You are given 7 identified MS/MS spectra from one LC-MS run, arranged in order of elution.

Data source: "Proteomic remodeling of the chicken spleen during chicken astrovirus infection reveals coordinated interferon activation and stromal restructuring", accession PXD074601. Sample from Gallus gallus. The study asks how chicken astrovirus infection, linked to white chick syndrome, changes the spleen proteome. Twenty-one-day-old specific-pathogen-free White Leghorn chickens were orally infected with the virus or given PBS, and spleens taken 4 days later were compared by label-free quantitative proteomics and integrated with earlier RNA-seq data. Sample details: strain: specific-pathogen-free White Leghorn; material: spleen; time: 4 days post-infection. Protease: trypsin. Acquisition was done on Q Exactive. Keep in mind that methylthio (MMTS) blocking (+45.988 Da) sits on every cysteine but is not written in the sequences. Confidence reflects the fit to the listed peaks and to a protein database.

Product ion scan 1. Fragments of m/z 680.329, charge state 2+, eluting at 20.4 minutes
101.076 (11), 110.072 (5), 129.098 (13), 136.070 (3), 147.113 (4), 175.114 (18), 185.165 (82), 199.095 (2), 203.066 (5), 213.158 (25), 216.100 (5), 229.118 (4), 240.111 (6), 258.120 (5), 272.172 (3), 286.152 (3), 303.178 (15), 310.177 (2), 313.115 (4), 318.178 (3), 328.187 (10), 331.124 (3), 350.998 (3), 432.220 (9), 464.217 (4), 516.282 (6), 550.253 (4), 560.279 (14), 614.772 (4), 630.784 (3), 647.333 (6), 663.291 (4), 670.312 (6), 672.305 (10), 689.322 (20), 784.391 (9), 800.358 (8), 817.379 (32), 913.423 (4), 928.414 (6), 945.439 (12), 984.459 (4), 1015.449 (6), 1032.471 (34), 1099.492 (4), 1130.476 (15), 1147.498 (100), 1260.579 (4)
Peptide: VIDSQQEQEQR
Estimated confidence: 99%
Also possible: n/a
Assigned peaks: 1147.50: y9 | 185.17: a2 | 1032.47: y8 | 817.38: y6 | 213.16: b2 | 689.32: y5 | 1130.48: y9-NH3 | 303.18: y2 | 560.28: y4 | 945.44: y7 | 328.19: b3 | 432.22: y3 | 800.36: y6-NH3 | 928.41: y7-NH3 | 1015.45: y8-NH3 | 216.10: internal SQ | 203.07: internal DS | 1260.58: y10 | 229.12: internal ID | 464.22: y7-H2O++ | 313.12: internal DSQ-H2O | 331.12: internal DSQ | 286.15: y2-NH3 | 310.18: b3-H2O

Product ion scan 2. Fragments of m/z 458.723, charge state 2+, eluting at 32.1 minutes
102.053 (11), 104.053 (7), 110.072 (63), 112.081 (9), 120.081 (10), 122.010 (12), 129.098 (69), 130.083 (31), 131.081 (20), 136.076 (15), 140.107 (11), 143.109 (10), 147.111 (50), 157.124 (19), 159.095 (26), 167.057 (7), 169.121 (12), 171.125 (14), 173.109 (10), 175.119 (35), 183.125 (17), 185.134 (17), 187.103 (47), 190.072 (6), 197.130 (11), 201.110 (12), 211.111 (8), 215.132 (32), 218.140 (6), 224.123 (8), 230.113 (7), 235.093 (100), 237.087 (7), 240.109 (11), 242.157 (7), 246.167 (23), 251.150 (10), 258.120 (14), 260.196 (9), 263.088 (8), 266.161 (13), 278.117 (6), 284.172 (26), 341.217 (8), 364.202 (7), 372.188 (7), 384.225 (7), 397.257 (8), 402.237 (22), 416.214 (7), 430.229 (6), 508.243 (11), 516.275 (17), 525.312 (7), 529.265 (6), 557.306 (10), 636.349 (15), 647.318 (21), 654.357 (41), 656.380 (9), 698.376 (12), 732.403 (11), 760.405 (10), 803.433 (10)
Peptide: CIEQLHK
Estimated confidence: 99%
Also possible: n/a
Assigned peaks: 235.09: a2 | 110.07: Imm-H | 147.11: y1 | 654.36: y5 | 284.17: y2 | 636.35: y5-H2O | 266.16: y2-H2O | 122.01: a1 | 102.05: Imm-E | 263.09: b2 | 397.26: y3 | 525.31: y4 | 384.23: y6++

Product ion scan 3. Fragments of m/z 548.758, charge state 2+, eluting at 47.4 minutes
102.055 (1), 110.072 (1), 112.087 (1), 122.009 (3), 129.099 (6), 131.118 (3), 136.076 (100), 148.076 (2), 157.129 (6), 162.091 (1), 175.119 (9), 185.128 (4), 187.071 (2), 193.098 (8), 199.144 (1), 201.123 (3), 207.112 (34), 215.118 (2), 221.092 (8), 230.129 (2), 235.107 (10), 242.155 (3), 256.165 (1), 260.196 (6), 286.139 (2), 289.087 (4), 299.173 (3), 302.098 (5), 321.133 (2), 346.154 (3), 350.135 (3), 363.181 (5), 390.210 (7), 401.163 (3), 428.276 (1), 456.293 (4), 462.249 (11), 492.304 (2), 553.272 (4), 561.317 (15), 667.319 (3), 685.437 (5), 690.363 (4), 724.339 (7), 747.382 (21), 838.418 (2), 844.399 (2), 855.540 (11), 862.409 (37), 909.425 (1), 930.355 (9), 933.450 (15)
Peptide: YADGEVVMGR
Estimated confidence: 99%
Also possible: n/a
Assigned peaks: 136.08: Imm-Y | 862.41: y8 | 207.11: a2 | 747.38: y7 | 933.45: y9 | 561.32: y5 | 462.25: y4 | 235.11: b2 | 175.12: y1 | 363.18: y3 | 302.10: internal DGE | 690.36: y6 | 350.14: b3 | 346.15: y3-NH3 | 844.40: y8-H2O | 187.07: internal AD | 286.14: internal GEV | 102.06: Imm-E | 112.09: Imm-R-NH3 | 199.14: internal VV
Probable co-eluting peptide: YGCGNYGASR [z=2] - 221.09: b2 | 390.21: y4 | 553.27: y5 | 667.32: y6 | 724.34: y7 | 930.36: y9

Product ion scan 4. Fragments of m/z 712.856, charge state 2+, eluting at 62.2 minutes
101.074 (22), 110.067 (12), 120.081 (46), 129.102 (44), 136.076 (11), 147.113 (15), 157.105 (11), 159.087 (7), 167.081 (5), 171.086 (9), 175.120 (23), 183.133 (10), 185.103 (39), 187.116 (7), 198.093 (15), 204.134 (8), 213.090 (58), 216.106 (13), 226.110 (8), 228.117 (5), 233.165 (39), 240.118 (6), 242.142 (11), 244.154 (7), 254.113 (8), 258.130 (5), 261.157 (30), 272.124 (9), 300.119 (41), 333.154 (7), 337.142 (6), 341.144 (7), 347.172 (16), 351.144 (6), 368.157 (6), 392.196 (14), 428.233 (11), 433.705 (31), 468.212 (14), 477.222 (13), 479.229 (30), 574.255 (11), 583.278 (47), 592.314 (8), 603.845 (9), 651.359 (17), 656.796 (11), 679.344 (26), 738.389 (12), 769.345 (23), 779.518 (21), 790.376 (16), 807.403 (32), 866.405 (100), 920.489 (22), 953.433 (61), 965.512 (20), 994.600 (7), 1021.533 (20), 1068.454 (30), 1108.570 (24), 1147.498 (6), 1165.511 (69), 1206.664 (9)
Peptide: GGTTSTIQSISMGGK
Estimated confidence: 99%
Also possible: n/a
Assigned peaks: 129.10: y1-H2O | 807.40: y8 | 479.23: y5 | 261.16: y3 | 679.34: y7 | 1108.57: y11 | 920.49: y9 | 1021.53: y10 | 790.38: y8-NH3 | 147.11: y1 | 392.20: y4 | 592.31: y6 | 204.13: y2

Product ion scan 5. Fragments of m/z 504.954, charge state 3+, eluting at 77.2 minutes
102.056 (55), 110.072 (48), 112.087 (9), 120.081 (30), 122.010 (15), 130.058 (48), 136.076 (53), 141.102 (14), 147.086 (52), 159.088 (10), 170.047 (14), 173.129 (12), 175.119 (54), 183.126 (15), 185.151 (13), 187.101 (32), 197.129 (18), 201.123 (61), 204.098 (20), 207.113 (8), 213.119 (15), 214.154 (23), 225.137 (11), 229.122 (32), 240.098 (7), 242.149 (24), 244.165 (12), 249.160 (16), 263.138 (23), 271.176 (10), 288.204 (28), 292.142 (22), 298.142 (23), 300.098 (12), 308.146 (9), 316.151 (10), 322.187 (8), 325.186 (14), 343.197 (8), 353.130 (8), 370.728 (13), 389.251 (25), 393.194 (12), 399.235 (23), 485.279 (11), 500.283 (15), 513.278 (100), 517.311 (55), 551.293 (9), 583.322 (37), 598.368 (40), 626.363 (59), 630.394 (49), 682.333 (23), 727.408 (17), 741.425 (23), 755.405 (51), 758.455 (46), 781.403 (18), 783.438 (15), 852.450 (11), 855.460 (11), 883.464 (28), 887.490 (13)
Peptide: RIENLEQLQTLR
Estimated confidence: 99%
Also possible: n/a
Assigned peaks: 513.28: b4 | 626.36: b5 | 517.31: y4 | 102.06: Imm-E | 175.12: y1 | 755.41: b6 | 630.39: y5 | 758.46: y6 | 598.37: a5 | 288.20: y2 | 883.46: b7 | 389.25: y3 | 399.24: b3 | 741.43: y6-NH3 | 727.41: a6 | 500.28: y4-NH3 | 325.19: internal LQT-H2O | 370.73: y6-H2O++ | 887.49: y7 | 271.18: y2-NH3 | 112.09: Imm-R-NH3 | 343.20: internal LQT

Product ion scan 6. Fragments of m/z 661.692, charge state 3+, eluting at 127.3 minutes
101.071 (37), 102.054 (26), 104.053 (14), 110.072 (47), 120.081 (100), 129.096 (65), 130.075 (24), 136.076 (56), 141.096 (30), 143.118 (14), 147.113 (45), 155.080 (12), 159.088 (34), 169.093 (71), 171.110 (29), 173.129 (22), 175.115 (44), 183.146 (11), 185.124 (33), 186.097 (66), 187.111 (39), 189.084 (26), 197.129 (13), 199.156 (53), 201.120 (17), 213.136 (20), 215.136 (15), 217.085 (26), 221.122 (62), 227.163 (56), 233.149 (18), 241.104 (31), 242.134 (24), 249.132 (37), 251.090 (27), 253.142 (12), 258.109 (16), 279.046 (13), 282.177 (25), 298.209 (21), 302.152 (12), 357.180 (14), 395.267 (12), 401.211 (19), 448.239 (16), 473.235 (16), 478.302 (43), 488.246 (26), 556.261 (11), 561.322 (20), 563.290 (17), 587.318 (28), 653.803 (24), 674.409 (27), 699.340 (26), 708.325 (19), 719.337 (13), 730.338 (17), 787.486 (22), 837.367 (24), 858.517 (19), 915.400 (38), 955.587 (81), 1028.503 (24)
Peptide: SEGKAPESELPALLLEATK
Estimated confidence: 99%
Also possible: n/a
Assigned peaks: 955.59: y9 | 147.11: y1 | 478.30: y9++ | 915.40: b9 | 674.41: y6 | 217.09: b2 | 189.08: a2 | 102.05: Imm-E | 699.34: b7 | 1028.50: b10 | 787.49: y7 | 561.32: y5 | 858.52: y8 | 473.24: b5 | 448.24: y4 | 395.27: internal LPAL | 556.26: internal PESEL

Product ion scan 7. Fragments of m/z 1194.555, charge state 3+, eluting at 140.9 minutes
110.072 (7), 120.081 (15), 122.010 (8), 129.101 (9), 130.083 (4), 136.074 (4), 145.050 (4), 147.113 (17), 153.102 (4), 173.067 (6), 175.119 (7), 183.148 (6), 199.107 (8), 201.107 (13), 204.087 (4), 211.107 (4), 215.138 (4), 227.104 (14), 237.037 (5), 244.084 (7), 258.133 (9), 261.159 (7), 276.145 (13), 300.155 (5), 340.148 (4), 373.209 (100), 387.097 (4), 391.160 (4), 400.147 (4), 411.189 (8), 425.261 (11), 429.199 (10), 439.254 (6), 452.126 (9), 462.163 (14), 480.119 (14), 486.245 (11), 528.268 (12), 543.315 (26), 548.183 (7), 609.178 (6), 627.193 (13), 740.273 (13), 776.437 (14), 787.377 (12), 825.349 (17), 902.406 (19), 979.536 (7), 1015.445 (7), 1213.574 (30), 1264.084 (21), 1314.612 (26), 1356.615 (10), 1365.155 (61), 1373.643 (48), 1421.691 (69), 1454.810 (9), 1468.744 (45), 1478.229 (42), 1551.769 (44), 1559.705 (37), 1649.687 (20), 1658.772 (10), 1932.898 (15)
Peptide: CSDGAFLLTTTPRPVVVEPMEQFDDEDGLPEK
Estimated confidence: 90%
Also possible: n/a
Assigned peaks: 373.21: y3 | 1421.69: y25++ | 1365.16: y24++ | 1551.77: y27++ | 1478.23: y26++ | 1213.57: y21++ | 1314.61: y23++ | 543.32: y5 | 1264.08: y22++ | 1649.69: y14 | 902.41: y8 | 147.11: y1 | 825.35: y14++ | 120.08: Imm-F | 480.12: b5 | 227.10: internal EP | 740.27: b7 | 627.19: b6 | 787.38: y7 | 1356.62: y24-NH3++ | 452.13: a5 | 129.10: y1-H2O | 122.01: a1 | 199.11: internal TP | 261.16: internal FL | 609.18: b6-H2O | 300.16: internal TTP | 237.04: b2 | 215.14: internal LT | 391.16: internal QFD